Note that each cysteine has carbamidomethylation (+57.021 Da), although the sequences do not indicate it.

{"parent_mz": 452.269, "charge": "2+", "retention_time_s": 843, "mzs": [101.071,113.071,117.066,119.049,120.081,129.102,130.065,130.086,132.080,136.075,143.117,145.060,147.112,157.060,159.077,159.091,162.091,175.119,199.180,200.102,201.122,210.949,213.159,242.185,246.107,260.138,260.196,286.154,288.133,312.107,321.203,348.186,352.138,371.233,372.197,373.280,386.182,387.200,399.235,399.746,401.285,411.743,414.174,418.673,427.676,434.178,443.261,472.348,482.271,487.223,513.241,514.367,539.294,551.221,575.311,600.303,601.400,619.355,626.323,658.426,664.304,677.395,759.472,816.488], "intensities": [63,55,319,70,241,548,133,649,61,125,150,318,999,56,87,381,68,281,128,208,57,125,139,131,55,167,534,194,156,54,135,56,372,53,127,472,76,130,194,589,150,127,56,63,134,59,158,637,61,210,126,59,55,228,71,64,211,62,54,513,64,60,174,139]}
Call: SGTWVLLK
Certainty: 99%
Modified residues: none
Calculated monoisotopic mass: 902.5226 Da
Bond coverage: 7 of 7
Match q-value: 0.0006
From protein: Dynein heavy chain, cytoplasmic (dhcA, P34036)
Position in protein: 4181-4188
Taxon: Dictyostelium discoideum
Observed mass: 902.523 Da
Residues the ladder does not order: none
Labelled peaks: 117.066 [a2] | 129.102 [y1-H2O] | 130.086 [y1-NH3] | 145.060 [b2] | 147.112 [y1] | 159.077 [internal-GT] | 159.091 [Imm-W] | 213.159 [internal-VL] | 242.185 [y2-H2O] | 246.107 [b3] | 260.138 [internal-TW-CO] | 260.196 [y2] | 286.154 [internal-WV] | 288.133 [internal-TW] | 321.203 [y5-NH3^2] | 371.233 [y6-H2O^2] | 373.280 [y3] | 387.200 [internal-TWV] | 399.235 [internal-WVL] | 399.746 [y7-H2O^2] | 414.174 [b4-H2O] | 443.261 [precursor-H2O^2] | 472.348 [y4] | 513.241 [b5-H2O] | 626.323 [b6-H2O] | 658.426 [y5] | 759.472 [y6] | 816.488 [y7]

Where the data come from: Species in the dataset: Dictyostelium discoideum and Salmonella enterica subsp. enterica serovar Typhimurium str. 14028S. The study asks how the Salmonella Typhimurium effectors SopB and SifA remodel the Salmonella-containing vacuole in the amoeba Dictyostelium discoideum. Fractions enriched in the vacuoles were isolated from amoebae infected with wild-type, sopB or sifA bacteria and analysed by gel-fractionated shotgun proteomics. Sample details: fraction: gel slice 1. Proteolysis: trypsin. Mass spectrometer: Q Exactive. Fragmentation method: HCD.